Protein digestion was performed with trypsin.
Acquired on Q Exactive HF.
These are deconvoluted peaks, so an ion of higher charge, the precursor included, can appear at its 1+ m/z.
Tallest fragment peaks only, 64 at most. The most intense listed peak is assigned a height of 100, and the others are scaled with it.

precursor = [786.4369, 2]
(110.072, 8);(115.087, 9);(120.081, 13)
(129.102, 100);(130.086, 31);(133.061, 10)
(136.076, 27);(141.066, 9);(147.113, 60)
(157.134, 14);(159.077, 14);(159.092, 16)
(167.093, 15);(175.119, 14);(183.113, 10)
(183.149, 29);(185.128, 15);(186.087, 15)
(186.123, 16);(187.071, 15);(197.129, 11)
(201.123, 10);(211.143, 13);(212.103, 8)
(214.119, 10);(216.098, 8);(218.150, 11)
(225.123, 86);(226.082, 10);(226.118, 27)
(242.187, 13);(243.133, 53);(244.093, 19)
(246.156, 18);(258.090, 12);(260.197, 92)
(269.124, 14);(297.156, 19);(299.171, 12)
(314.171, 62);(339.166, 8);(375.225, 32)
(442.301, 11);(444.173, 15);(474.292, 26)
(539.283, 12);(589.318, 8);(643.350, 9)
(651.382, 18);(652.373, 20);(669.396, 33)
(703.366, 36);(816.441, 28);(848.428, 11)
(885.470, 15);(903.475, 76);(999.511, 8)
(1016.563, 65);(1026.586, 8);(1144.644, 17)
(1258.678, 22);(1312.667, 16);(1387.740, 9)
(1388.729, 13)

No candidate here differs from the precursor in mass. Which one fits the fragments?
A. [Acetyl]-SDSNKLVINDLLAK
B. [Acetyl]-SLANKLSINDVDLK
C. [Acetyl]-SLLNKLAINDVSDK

B ([Acetyl]-SLANKLSINDVDLK). How many b and y ions match? 2 for A, 15 for B and 2 for C.

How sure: secure, 99%
Labelled peaks:
  129.10 y1-H2O
  130.09 y1-NH3
  147.11 y1
  157.13 internal-LA-CO
  183.11 internal-LS-H2O
  185.13 internal-LA
  186.09 internal-AN
  201.12 internal-LS
  225.12 b2-H2O
  242.19 y2-H2O
  243.13 b2
  260.20 y2
  299.17 internal-LAN
  314.17 b3
  375.23 y3
  442.30 internal-KLSI
  444.17 internal-NDVD
  474.29 y4
  539.28 b5-NH3
  589.32 y5
  651.38 b6-H2O
  652.37 b6-NH3
  669.40 b6
  703.37 y6
  816.44 y7
  885.47 y8-H2O
  903.48 y8
  1016.56 y9
  1144.64 y10
  1258.68 y11
  1312.67 b12